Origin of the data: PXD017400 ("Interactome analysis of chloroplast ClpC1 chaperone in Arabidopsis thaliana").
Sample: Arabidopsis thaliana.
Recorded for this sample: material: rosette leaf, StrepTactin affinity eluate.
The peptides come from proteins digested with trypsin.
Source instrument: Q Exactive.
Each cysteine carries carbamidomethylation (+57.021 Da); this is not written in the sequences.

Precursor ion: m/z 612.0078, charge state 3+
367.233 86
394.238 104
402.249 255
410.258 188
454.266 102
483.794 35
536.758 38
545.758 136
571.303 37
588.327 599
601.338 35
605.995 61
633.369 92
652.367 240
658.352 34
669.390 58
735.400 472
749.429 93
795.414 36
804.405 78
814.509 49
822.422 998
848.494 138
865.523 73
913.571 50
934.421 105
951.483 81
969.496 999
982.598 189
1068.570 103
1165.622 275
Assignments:
969.496 y7
822.422 y6
588.327 y4
735.400 y5
1165.622 y9
402.249 y3
652.367 b6-NH3
848.494 b8-NH3
394.238 b4-H2O
1068.570 y8
454.266 internal KEPV
749.429 b7-NH3
951.483 y7-H2O
804.405 y6-H2O
865.523 b8
605.995 p-H2O^3+
669.390 b6
571.303 y4-NH3
Candidate sequences:
  QGLIKEPVFSFWLNR (confidence 99%)
Mods: none
Molecular formula: C88H132N22O21
Calculated monoisotopic mass: 1832.9937 Da
Error: +4.3 ppm
Explained intensity: 82%
Backbone bonds with an ion: 7 of 14
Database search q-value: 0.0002
Precursor neutral mass: 1833.002 Da
Order taken from the database: Q1-E6, L13-R15